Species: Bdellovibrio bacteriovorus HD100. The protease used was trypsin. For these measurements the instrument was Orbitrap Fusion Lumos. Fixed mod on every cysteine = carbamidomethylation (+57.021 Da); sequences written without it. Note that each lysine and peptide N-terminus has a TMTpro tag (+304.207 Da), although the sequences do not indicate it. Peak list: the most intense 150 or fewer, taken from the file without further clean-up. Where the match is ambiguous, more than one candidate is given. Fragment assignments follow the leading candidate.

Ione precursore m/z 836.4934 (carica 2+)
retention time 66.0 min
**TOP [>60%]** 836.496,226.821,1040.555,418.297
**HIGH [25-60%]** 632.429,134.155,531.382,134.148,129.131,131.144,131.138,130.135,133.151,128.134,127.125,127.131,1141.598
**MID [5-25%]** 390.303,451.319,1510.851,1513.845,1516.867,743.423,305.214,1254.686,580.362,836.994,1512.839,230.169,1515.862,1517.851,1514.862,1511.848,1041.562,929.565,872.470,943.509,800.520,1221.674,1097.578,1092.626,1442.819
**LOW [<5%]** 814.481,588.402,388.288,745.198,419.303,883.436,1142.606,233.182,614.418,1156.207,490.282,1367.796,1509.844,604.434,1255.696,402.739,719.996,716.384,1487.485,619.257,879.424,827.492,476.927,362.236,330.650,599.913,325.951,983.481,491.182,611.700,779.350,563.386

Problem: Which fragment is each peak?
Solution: {"451.319": "y1 +K", "580.362": "y2 +E", "743.423": "y3 +Y", "872.470": "y4 +E", "943.509": "y5 +A", "1040.555": "y6 +P", "1141.598": "y7 +T", "1254.686": "y8 +I", "418.297": "b1 +I", "531.382": "b2 +I", "632.429": "b3 +T", "800.520": "b5 +PA", "929.565": "b6 +E", "1092.626": "b7 +Y", "1221.674": "b8 +E", "614.418": "b3-H2O", "390.303": "a1", "604.434": "a3", "827.492": "parent-H2O++", "836.496": "parent++", "305.214": "tag ion", "127.125": "reporter", "127.131": "reporter", "128.134": "reporter", "129.131": "reporter", "130.135": "reporter", "131.138": "reporter", "131.144": "reporter", "133.151": "reporter", "134.148": "reporter", "134.155": "reporter", "419.303": "b1 iso1", "836.994": "parent++ iso1", "1041.562": "y6 iso1", "1142.606": "y7 iso1", "1255.696": "y8 iso1"}

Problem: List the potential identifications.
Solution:
* IITPAEYEK [confident]

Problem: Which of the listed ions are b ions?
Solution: b1, b2, b3, b5, b6, b7 and b8.

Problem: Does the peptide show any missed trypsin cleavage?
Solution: Missed sites: 0.

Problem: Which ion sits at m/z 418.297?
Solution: The ion observed at m/z 418.297 is b1. It represents the first residue (I), charge 1+.

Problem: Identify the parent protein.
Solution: 3-dehydroquinate synthase C-terminal domain-containing protein (Bd3496, Q6MHP4), residues 82 to 90.